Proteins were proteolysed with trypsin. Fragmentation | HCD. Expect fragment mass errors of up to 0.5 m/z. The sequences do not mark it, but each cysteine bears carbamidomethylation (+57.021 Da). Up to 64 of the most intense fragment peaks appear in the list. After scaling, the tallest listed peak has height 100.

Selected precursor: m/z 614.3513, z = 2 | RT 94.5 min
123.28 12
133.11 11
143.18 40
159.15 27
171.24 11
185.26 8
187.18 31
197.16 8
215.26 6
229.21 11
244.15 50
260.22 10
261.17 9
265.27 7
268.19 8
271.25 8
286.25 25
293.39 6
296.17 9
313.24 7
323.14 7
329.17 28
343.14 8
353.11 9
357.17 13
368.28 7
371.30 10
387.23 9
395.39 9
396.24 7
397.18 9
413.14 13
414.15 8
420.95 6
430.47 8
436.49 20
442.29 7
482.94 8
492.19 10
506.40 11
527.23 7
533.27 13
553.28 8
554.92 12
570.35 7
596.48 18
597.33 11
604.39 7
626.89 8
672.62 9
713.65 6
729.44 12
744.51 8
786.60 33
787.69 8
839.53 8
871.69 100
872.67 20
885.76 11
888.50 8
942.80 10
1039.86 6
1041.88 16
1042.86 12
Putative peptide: GLDGVGGLEGLLK
Estimated confidence: 99%
Modified residues: none
Elemental formula: C54H94N14O18
Share of listed intensity explained: 23%
Source protein: Hemin ABC transporter, periplasmic hemin-binding protein, putative (DR_B0014, Q9RZU7)
Protein positions: 245-257
Protein's organism: Deinococcus radiodurans
Residues whose order the peaks leave open: G1-L2, L8-E9, G10-L11, L12-K13
Peak labels: {"143.18": "a2", "786.60": "y8", "286.25": "b3", "729.44": "y7", "885.76": "y9", "171.24": "b2", "942.80": "y10", "260.22": "y2", "672.62": "y6", "430.47": "y4", "787.69": "y8 isotope", "268.19": "b3-H2O", "343.14": "b4", "442.29": "b5"}